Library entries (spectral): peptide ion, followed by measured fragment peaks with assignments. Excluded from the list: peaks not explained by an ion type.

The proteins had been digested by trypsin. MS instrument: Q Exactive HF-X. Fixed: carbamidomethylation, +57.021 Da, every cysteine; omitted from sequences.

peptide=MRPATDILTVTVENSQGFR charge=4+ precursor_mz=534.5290
101.071=18% [imm(Q)]
102.055=10% [imm(E)]
112.087=6% [imm(R-NH3)]
120.081=100% [imm(F)]
175.119=34% [y1]
379.209=28% [y3]
507.268=10% [y4]
594.300=7% [y5]
600.328=7% [b11²⁺]
672.313=58% [b6]
708.343=16% [y6]
785.396=28% [b7]
820.361=7% [y7-NH3]
837.388=20% [y7]
898.481=11% [b8]
936.455=8% [y8]
981.514=6% [b9-H2O]
1037.495=11% [y9]
Probability: 99%

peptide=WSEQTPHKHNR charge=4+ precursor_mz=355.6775
110.072=58% [imm(H)]
159.092=100% [imm(W)]
175.119=27% [y1]
346.192=80% [y5²⁺]
394.717=91% [y6²⁺]
426.222=58% [y3]
500.762=32% [y8-NH3²⁺]
554.318=75% [y4]
Probability: 99%